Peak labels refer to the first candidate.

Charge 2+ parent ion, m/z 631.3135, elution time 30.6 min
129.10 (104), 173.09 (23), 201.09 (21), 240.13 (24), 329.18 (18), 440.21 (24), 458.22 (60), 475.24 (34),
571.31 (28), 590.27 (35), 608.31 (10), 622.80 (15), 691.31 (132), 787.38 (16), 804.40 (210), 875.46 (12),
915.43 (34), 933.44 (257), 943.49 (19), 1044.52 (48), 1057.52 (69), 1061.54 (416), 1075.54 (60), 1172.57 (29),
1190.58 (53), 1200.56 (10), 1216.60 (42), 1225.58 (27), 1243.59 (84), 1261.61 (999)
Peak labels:
a2+: 173.09
b2+: 201.09
b3+: 329.18
b4-H2O+: 440.21
b4+: 458.22
y3+: 475.24
b5+: 571.31
y4+: 590.27
p-NH3++: 622.80
y5+: 691.31
b7+: 787.38
y6+: 804.40
y7-H2O+: 915.43
y7+: 933.44
b8+: 943.49
y8-NH3+: 1044.52
b9+: 1057.52
y8+: 1061.54
y9-H2O+: 1172.57
y9+: 1190.58
p+: 1261.61
Putative peptide: AEKELTDRNW, probability 99%
Theoretical neutral mass: 1260.6099 Da | Backbone bonds with an ion: 9 of 9 | Taxon: Homo sapiens | Order taken from the database: none

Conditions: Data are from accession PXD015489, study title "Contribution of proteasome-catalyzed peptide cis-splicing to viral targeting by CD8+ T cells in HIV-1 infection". The specimen is from Homo sapiens. Conditions of this sample: strain: C8166; material: T cell line cells; treatment: HIV-1 IIIB infection; extract: HLA class I-bound peptides (W6/32 immunoprecipitation). Digestion enzyme: none used. MS/MS acquired on Orbitrap Fusion Lumos.